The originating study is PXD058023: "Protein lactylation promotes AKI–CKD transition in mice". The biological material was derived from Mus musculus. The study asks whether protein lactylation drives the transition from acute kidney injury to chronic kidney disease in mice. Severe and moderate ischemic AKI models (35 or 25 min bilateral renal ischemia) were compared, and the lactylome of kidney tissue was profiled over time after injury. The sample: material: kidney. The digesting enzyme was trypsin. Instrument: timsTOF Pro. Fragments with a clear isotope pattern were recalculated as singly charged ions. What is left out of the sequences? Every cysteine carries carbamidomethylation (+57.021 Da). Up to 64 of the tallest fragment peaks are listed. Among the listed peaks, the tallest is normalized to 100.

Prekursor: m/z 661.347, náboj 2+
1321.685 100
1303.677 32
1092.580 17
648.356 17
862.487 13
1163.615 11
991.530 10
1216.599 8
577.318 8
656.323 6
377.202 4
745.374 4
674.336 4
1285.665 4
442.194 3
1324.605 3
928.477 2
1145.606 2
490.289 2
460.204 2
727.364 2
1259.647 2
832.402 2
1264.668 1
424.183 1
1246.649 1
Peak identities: 377.202 (y3) | 442.194 (b5-H2O) | 460.204 (b5) | 490.289 (y4) | 577.318 (y5) | 648.356 (y6) | 656.323 (b6-H2O) | 674.336 (b6) | 727.364 (b7-H2O) | 745.374 (b7) | 832.402 (b8) | 862.487 (y7) | 991.530 (y8) | 1092.580 (y9) | 1145.606 (y10-H2O) | 1163.615 (y10) | 1246.649 (y11-H2O) | 1264.668 (y11) | 1321.685 (prec)
Suggested sequence: GTATEK(hib)ASLTEK (0.90)
Calculated monoisotopic mass: 1320.6773 Da | Intensity explained: 80% | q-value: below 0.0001 | Protein: Ladinin-1 (Lad1, P57016) | Protein positions: 211-222 | Organism: Mus musculus | Residues the ladder does not order: T10-K12